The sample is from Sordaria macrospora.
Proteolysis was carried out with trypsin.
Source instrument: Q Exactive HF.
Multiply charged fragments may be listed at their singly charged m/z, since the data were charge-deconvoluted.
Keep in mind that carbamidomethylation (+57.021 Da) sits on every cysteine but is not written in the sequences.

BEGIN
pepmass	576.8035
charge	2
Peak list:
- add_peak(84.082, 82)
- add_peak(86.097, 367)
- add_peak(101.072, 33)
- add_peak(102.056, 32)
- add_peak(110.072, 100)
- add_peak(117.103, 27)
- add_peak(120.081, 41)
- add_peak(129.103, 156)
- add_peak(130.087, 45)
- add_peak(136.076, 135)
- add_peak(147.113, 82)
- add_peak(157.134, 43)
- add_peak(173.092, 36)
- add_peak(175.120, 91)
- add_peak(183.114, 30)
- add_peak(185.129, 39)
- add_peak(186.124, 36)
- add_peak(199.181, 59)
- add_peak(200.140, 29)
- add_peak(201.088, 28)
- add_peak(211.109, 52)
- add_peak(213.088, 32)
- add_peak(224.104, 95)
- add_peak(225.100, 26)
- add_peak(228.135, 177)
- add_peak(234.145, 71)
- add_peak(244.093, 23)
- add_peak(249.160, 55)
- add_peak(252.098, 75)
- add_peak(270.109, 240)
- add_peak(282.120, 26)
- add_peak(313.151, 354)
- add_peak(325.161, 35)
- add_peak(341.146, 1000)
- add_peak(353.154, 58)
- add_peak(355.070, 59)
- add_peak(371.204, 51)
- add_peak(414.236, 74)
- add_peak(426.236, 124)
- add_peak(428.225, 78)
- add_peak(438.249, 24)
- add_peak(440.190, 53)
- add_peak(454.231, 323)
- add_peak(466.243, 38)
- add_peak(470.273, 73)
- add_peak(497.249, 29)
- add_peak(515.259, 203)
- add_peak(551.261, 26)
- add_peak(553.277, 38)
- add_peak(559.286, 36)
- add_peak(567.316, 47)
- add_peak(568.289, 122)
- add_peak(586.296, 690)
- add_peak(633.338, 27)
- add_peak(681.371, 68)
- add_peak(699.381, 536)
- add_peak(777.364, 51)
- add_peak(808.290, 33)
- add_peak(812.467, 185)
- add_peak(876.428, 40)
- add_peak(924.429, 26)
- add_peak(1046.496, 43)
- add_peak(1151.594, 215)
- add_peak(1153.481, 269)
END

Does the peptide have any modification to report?
Yes. Modification list: cyclisation to pyroglutamate on the N-terminus.

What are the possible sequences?
[Gln->pyro-Glu]-QSAALIASGHSK (0.99)

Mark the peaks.
341.146 = b4, 586.296 = y6, 699.381 = y7, 86.097 = immonium L/I, 313.151 = a4, 454.231 = b5, 270.109 = b3, 515.259 = y5, 812.467 = y8, 129.103 = y1-H2O, 426.236 = a5, 568.289 = precursor-NH3++, 110.072 = immonium H, 147.113 = y1, 84.082 = immonium K-NH3, 428.225 = y4, 252.098 = b3-H2O, 234.145 = y2, 681.371 = y7-H2O, 371.204 = y3, 567.316 = b6, 130.087 = y1-NH3, 157.134 = AL-CO internal, 185.129 = AL internal, 101.072 = immonium Q, 497.249 = y5-H2O, 225.100 = HS internal, 282.120 = SGH internal